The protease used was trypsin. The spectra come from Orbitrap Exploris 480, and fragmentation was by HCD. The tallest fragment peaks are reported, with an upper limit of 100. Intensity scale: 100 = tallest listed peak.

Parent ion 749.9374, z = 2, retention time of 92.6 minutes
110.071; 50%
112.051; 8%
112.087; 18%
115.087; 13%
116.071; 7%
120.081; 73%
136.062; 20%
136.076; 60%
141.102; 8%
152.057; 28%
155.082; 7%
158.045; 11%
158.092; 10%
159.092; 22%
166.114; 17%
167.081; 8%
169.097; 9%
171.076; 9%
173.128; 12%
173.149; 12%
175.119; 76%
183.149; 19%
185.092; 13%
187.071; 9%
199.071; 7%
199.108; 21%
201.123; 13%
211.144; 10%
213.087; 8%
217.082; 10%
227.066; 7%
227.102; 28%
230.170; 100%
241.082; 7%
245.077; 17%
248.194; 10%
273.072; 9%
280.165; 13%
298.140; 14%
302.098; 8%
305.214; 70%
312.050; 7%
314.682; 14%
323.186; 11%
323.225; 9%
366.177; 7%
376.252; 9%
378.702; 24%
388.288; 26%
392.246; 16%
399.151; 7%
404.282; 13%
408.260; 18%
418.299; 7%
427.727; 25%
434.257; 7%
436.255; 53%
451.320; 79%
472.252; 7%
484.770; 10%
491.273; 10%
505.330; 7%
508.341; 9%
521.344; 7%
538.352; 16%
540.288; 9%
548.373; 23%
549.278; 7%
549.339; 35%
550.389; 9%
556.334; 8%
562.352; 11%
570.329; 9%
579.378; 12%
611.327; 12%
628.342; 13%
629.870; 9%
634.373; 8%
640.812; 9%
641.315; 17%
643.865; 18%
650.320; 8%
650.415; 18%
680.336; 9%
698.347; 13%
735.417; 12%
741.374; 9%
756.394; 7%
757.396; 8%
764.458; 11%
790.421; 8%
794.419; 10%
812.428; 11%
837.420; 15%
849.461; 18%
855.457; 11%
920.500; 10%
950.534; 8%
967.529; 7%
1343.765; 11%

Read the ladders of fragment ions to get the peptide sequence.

With a charge of 2+, the precursor at m/z 749.9374 amounts to 1497.860 Da as a neutral molecule.

y fragments, read from the C-terminus, starting with one water and one proton (19.018):
y1 451.320: +432.302 = K(+304.21)
y2 579.378: +128.058 = Q
y3 650.415: +71.037 = A
y4 764.458: +114.043 = N
y5 950.534: +186.076 = W
From the final y ion to the whole peptide (MH+): 548.33 = a gap, perhaps F + P, or L/I + M, after taking off the terminal +304.21

Series: b; read from: N-terminus; start: a proton (1.007):
b1 436.255: +435.248 = M with the terminal +304.21
b2 549.339: +113.084 = L/I
b3 735.417: +186.078 = W
b4 849.461: +114.044 = N
b5 920.500: +71.039 = A
From the final b ion to the full peptide (MH+, water subtracted): 560.36 = a gap, perhaps K(+304.21) + Q

Spectrum assigned to (+304.21)-MIWNAQK(+304.21) (calc. 1497.862 Da). Caveat: nothing in these steps tells L from I.

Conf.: 0.99
Fragment ions: 451.320 (y1); 305.214 (cleaved tag); 436.255 (b1); 549.339 (b2); 159.092 (immonium W); 408.260 (a1); 650.415 (y3); 849.461 (b4); 579.378 (y2); 735.417 (b3); 764.458 (y4); 562.352 (y2-NH3); 920.500 (b5); 950.534 (y5); 521.344 (a2)